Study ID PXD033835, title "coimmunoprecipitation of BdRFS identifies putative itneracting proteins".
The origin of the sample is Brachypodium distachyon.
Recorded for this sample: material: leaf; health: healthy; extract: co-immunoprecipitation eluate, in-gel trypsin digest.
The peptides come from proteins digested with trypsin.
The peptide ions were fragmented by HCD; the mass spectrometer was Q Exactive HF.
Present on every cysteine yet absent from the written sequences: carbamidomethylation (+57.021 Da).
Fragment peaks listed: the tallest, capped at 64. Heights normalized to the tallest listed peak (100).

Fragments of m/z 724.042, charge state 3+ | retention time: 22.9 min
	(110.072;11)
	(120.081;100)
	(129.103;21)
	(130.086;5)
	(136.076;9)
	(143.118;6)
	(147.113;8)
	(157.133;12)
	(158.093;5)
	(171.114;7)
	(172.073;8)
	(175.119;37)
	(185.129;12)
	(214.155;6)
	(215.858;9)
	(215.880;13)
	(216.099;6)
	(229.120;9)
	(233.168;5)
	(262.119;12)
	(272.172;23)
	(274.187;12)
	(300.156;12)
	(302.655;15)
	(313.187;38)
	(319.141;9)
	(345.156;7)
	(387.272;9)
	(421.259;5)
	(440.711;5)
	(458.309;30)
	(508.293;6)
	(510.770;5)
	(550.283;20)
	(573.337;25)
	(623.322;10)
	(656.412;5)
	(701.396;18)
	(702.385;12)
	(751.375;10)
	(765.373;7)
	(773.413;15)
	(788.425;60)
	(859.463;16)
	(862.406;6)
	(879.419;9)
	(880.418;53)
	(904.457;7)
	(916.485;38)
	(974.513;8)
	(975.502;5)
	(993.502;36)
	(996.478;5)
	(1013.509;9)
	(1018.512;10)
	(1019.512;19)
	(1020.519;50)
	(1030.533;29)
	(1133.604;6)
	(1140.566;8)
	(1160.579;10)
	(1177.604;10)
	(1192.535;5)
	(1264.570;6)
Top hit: GLLHSDQELFNGASQDALVR
Estimated probability: 90%
Modifications: none
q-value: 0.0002
Observed mass: 2169.104 Da
Residues whose order the peaks leave open: G1-L2, L3-H4
Peak annotations:
- 110.072: immonium H
- 120.081: immonium F
- 143.118: a2
- 157.133: internal AL-CO
- 158.093: y1-NH3
- 171.114: b2
- 172.073: internal NG
- 175.119: y1
- 185.129: internal AL
- 216.099: internal SQ
- 262.119: internal FN
- 274.187: y2
- 300.156: internal DAL
- 319.141: internal FNG
- 387.272: y3
- 421.259: b4
- 440.711: b8(2+)
- 458.309: y4
- 508.293: b5
- 573.337: y5
- 623.322: b6
- 701.396: y6
- 751.375: b7
- 788.425: y7
- 859.463: y8
- 862.406: b8-H2O
- 880.418: b8
- 916.485: y9
- 975.502: b9-H2O
- 993.502: b9
- 1013.509: y10-NH3
- 1030.533: y10
- 1140.566: b10
- 1160.579: y11-NH3
- 1177.604: y11